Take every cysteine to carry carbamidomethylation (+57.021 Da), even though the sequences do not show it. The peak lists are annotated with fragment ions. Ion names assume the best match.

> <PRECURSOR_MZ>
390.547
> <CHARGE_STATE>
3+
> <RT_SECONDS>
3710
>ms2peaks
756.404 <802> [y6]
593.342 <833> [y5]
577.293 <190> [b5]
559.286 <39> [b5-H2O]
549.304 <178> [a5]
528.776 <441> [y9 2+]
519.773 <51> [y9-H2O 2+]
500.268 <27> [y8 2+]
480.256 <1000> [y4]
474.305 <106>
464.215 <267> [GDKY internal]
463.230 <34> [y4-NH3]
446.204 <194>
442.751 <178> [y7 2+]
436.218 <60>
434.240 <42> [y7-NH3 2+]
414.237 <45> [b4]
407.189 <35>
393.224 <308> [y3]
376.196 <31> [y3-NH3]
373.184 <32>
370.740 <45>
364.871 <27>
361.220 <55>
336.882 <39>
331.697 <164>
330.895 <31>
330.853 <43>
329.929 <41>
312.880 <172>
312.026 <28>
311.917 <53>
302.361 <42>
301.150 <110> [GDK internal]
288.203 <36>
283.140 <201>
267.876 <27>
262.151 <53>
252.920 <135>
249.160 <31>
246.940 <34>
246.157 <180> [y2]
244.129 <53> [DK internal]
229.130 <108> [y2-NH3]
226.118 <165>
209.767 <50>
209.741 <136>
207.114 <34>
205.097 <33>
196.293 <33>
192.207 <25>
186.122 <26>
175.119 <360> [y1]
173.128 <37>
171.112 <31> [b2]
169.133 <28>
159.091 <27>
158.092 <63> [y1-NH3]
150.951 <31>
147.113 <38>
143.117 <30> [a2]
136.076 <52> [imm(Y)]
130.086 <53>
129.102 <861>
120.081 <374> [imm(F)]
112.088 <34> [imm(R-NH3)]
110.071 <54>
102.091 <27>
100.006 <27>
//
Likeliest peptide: IGDKYISFAR
Posterior probability: 99%
Lower-ranked matches: none close
Chemical formula: C54H84N14O15; Share of listed intensity explained: 64%; Protein: Mitogen-activated protein kinase kinase kinase 4 (MAP3K4, Q9Y6R4); Location: 1062-1071; Taxon: Homo sapiens; Neutral mass: 1168.619 Da

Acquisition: The sample analysed here came from Homo sapiens. The sample: material: cultured breast cancer cells. Digest: trypsin. The data were collected using HCD fragmentation.